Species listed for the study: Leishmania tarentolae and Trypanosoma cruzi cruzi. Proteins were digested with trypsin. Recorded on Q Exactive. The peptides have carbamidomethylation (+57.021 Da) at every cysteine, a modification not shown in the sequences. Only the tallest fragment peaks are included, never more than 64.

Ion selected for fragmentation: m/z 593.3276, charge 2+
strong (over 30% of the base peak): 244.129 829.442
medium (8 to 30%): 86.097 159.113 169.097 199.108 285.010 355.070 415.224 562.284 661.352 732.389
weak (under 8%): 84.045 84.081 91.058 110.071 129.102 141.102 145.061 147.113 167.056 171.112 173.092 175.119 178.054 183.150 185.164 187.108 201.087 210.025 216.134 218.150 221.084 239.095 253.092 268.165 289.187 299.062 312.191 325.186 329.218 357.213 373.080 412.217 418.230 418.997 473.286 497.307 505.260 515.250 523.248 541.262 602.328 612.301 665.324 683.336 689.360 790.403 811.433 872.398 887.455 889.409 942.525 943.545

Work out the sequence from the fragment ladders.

With a charge of 2+, the precursor at m/z 593.3276 amounts to 1184.641 Da as a neutral molecule.

Series: y; read from: C-terminus; start: water plus a proton (19.018):
y1 147.113: +128.095 = K
y2 218.150: +71.037 = A
y3 289.187: +71.037 = A
y4 418.230: +129.043 = E
y5 505.260: +87.030 = S
y6 562.284: +57.024 = G
y7 661.352: +99.068 = V
y8 732.389: +71.037 = A
y9 829.442: +97.053 = P
y10 942.525: +113.083 = L/I
From the final y ion to the whole peptide (MH+): 243.12 = a gap that fits D + K, or R + S (order open)

The b-ion series, read from the N-terminus, with a start of 1.007 (one proton):
b2 145.061: +144.054 = a gap that fits G + S (order open)
b3 244.129: +99.068 = V
b4 357.213: +113.084 = L/I

Combined: {144.054}VLPAVGSEAAK. These steps give only the mass of each gap. Leu and Ile weigh the same, so both are written L.

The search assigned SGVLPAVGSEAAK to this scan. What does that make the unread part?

Gap 144.054 -> SG (144.053)
Whole peptide: calculated 1184.640 Da, measured 1184.641.

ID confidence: high, 99%
Ion assignments: 147.113: y1, 218.150: y2, 289.187: y3, 418.230: y4, 505.260: y5, 562.284: y6, 661.352: y7, 732.389: y8, 829.442: y9, 415.224: y9++, 942.525: y10, 145.061: b2, 244.129: b3, 357.213: b4, 129.102: y1-H2O, 811.433: y9-H2O, 216.134: a3, 329.218: a4, 141.102: internal PA-CO, 169.097: internal PA, 171.112: internal AV, 173.092: internal EA-CO, 201.087: internal EA, 268.165: internal PAV, 325.186: internal PAVG, 412.217: internal PAVGS, 541.262: internal PAVGSE, 84.045: imm E-H2O, 84.081: imm K-NH3, 86.097: imm L/I
Apparently also in the isolation window: SVVDHSYTPTSEGLQR (3+), giving 175.119: y1, 187.108: b2, 473.286: y4, 602.328: y5, 689.360: y6, 790.403: y7, 887.455: y8, 889.409: b8